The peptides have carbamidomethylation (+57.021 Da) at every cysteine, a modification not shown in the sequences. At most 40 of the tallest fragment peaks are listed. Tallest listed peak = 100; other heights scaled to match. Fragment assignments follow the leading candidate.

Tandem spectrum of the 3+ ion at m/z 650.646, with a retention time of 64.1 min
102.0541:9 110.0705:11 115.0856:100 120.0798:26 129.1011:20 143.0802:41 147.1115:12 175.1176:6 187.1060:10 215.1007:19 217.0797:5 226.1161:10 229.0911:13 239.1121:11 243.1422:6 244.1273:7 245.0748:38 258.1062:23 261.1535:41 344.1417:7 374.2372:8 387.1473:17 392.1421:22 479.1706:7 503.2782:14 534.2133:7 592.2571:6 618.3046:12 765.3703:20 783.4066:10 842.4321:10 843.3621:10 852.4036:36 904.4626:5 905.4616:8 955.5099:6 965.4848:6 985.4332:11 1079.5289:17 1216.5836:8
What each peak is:
147.11	y1
261.15	y2
374.24	y3
503.28	y4
618.30	y5
765.37	y6
852.40	y7
965.48	y8
1079.53	y9
1216.58	y10
143.08	b1
258.11	b2
387.15	b3
534.21	b4
985.43	b8
129.10	y1-H2O
243.14	y2-H2O
244.13	y2-NH3
115.09	a1
217.08	int. DE-CO
239.11	int. TH
245.07	int. DE
392.14	int. DEF
479.17	int. SFDE
102.05	immonium E
110.07	immonium H
120.08	immonium F
Peptide: (+43.01)-VDEFVTHNLSFDEINK (prob. 99%)
Molecular formula: C86H128N22O30; Calculated monoisotopic mass: 1948.9167 Da; Organism: Homo sapiens; Measured neutral mass: 1948.916 Da; Order not shown by the fragments: V5-T6

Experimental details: Material from Homo sapiens was analysed. Sample details: clinical group: histologically normal; time: adult; material: CD4+ T cells; extract: basic reversed-phase peptide fractionation; method: basic reversed-phase fractionation, LTQ Orbitrap Velos; fraction: 10. Proteins were subjected to digestion with trypsin. Fragmentation mode: HCD.